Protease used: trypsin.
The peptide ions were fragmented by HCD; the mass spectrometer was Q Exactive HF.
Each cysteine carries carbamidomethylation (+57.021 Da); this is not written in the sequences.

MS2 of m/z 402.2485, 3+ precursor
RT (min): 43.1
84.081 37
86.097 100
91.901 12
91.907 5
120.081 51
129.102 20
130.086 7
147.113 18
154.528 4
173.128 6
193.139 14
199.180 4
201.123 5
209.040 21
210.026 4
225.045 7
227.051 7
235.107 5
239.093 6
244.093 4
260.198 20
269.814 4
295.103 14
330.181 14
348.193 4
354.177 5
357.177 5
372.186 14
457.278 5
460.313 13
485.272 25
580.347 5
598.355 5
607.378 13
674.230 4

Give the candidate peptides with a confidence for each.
{"KQDIIFSILK": "99%"}

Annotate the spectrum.
147.113 = y1 | 260.198 = y2 | 460.313 = y4 | 607.378 = y5 | 372.186 = b3 | 485.272 = b4 | 598.355 = b5 | 129.102 = y1-H2O | 130.086 = y1-NH3 | 120.081 = b2-H2O++ | 354.177 = b3-H2O | 580.347 = b5-H2O | 457.278 = a4 | 173.128 = internal SI-CO | 201.123 = internal SI | 235.107 = internal FS | 244.093 = internal QD | 330.181 = internal IFS-H2O | 348.193 = internal IFS | 357.177 = internal QDI | 84.081 = immonium K-NH3 | 86.097 = immonium L/I

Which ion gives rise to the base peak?
m/z 86.097 represents immonium L/I, namely the immonium ion of leucine or isoleucine.

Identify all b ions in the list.
b3, b4 and b5.

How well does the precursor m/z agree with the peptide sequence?
theoretical_mz=402.2482; error=+0.8 ppm.